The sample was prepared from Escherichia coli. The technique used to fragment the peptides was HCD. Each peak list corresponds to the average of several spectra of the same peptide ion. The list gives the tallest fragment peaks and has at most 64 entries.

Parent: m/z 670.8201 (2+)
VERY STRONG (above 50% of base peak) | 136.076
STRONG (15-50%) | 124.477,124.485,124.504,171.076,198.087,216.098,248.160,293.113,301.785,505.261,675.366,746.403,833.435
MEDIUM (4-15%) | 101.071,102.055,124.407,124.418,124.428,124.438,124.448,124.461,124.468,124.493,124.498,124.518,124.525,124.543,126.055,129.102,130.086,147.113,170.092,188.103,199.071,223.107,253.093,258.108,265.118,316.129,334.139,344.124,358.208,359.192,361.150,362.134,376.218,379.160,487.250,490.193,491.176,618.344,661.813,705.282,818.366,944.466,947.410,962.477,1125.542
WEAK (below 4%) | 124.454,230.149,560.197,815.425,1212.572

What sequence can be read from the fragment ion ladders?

Given a precursor m/z of 670.8201 and a charge of 2+, the neutral mass equals 1339.626 Da.

The y series is read from the C-terminus and starts from water plus a proton (19.018):
y1 147.113: +128.095 = K
y2 248.160: +101.047 = T
y3 376.218: +128.058 = Q
y4 505.261: +129.043 = E
y5 618.344: +113.083 = L/I
y6 675.366: +57.022 = G
y7 746.403: +71.037 = A
y8 833.435: +87.032 = S
y9 962.477: +129.042 = E
y10 1125.542: +163.065 = Y
y11 1212.572: +87.030 = S
The whole peptide (MH+) lies 128.06 above the last y ion, matching Q

In the b series, reading runs from the N-terminus and begins at a proton (1.007):
b2 216.098: +215.091 = a gap, perhaps N + T, or Q + S
b3 379.160: +163.062 = Y

matched_peptide = QSYESAGIEQTK; calculated_mass = 1339.626 Da. The steps do not tell L from I, so the letters chosen there are not shown by the ladders.

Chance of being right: 0.99
Fragment assignments: 101.07 = a1, 102.06 = Imm-E, 129.10 = y1-H2O, 130.09 = y1-NH3, 136.08 = Imm-Y, 147.11 = y1, 188.10 = a2, 198.09 = b2-H2O, 199.07 = b2-NH3, 216.10 = b2, 230.15 = y2-H2O, 248.16 = y2, 258.11 = int EQ, 265.12 = int YE-CO, 293.11 = int YE, 358.21 = y3-H2O, 359.19 = y3-NH3, 361.15 = b3-H2O, 362.13 = b3-NH3, 376.22 = y3, 379.16 = b3, 487.25 = y4-H2O, 490.19 = b4-H2O, 491.18 = b4-NH3, 505.26 = y4, 618.34 = y5, 661.81 = parent-H2O++, 675.37 = y6, 705.28 = b7-H2O, 746.40 = y7, 815.43 = y8-H2O, 818.37 = b8-H2O, 833.44 = y8, 944.47 = y9-H2O, 947.41 = b9-H2O, 962.48 = y9, 1125.54 = y10, 1212.57 = y11